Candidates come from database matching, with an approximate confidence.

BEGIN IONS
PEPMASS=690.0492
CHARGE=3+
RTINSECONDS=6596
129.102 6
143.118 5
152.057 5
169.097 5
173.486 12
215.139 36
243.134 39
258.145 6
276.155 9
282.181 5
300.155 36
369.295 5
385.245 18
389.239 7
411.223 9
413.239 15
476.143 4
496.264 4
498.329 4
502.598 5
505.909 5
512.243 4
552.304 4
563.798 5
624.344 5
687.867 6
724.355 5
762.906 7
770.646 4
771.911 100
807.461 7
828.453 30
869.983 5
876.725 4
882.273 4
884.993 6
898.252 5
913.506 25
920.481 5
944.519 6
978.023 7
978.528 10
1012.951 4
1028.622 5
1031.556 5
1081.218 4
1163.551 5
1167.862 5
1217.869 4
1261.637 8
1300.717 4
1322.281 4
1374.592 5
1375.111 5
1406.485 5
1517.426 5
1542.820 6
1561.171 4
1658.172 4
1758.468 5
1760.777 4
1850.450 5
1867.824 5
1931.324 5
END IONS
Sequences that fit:
  LEGIIPALETSHAIAYLEK, 0.99
Modifications: none; Precursor mass error: +0.3 ppm; Cleavages seen: 13 of 18; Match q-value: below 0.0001; Precursor neutral mass: 2067.126 Da; Residues whose order the peaks leave open: P6-A7, E9-T10, A13-A15, E18-K19
Peak labels: 129.10 = y1-H2O; 169.10 = int PA; 215.14 = a2; 243.13 = b2; 258.15 = y2-H2O; 276.16 = y2; 282.18 = int IPA; 300.16 = b3; 385.25 = a4; 389.24 = y3; 411.22 = int PALE; 413.24 = b4; 552.30 = y4; 687.87 = y12++; 762.91 = y14-H2O++; 771.91 = y14++; 807.46 = y7; 828.45 = y15++; 884.99 = y16++; 913.51 = y17++; 944.52 = y8; 978.02 = y18++; 978.53 = y18++ isotope; 1031.56 = y9; 1261.64 = y11; 1542.82 = y14

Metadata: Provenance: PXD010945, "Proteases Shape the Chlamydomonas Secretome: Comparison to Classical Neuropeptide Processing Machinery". The biological source of the sample is Chlamydomonas reinhardtii. The proteins had been digested by trypsin. MS/MS acquired on Orbitrap Fusion.